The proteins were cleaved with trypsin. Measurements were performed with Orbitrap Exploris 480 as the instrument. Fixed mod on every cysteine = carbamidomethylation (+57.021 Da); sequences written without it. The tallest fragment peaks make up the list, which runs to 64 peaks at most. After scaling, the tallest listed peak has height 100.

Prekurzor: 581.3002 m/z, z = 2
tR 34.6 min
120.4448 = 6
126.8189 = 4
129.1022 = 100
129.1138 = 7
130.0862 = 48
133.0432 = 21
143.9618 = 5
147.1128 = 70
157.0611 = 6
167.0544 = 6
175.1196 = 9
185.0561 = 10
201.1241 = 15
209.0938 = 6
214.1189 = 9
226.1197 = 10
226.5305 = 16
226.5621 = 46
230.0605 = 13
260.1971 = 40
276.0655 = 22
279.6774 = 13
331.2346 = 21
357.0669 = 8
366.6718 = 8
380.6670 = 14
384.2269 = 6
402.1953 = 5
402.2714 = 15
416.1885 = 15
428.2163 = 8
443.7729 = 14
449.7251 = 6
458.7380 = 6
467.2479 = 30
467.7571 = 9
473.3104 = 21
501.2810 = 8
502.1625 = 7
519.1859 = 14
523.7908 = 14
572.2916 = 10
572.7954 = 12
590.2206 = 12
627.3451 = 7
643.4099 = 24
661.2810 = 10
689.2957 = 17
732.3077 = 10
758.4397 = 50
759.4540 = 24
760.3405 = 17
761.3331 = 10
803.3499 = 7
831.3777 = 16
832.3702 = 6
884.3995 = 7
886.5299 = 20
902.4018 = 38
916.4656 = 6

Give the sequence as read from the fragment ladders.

The neutral mass of the precursor (m/z 581.3002, 2+) is 1160.586 Da.

y series, read from the C-terminus, beginning at water plus a proton (19.018):
y1 147.1128: +128.0950 = K
y2 260.1971: +113.0843 = L/I
y3 331.2346: +71.0375 = A
y4 402.2714: +71.0368 = A
y5 473.3104: +71.0390 = A
y7 643.4099: +170.0995 = tentatively A + V, or G + L/I, order unknown
y8 758.4397: +115.0298 = D
y9 886.5299: +128.0902 = K
Spacing between the final y ion and MH+: 275.06 = tentatively C(+57.02) + D, order unknown

From the N-terminus, the b series, with one proton (1.007) as its origin:
b2 276.0655: +275.0582 = tentatively C(+57.02) + D, order unknown
b4 519.1859: +243.1204 = tentatively D + K, or G + W, or R + S, order unknown
b5 590.2206: +71.0347 = A
b6 689.2957: +99.0751 = V
b7 760.3405: +71.0448 = A
b8 831.3777: +71.0372 = A
b9 902.4018: +71.0241 = A
Final b -> MH+ less water: 241.18 = tentatively K + L/I, order unknown

These singly charged ions give only part of the sequence: [275.0582 Da]KDAVAAALK. L is written for L/I.

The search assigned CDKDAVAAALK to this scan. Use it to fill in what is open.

Gap 275.0582 -> C[Carbamidomethyl]D (275.058)
Peptide mass: 1160.586 Da (calculated).

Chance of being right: 0.99
Labelled peaks: y1-18 129.10; y1 147.11; y8 758.44; y1-17 130.09; y2 260.20; b9 902.40; y7 643.41; b2 276.07; a1 133.04; y3 331.23; y5 473.31; y9 886.53; b7 760.34; b6 689.30; b8 831.38; y4 402.27; b8^2 416.19; b4 519.19; b7^2 380.67; y9^2 443.77; prec-17^2 572.80; b5 590.22; prec-18^2 572.29; internal AAA 214.12; y10^2 501.28; b9-18 884.40; b4-17 502.16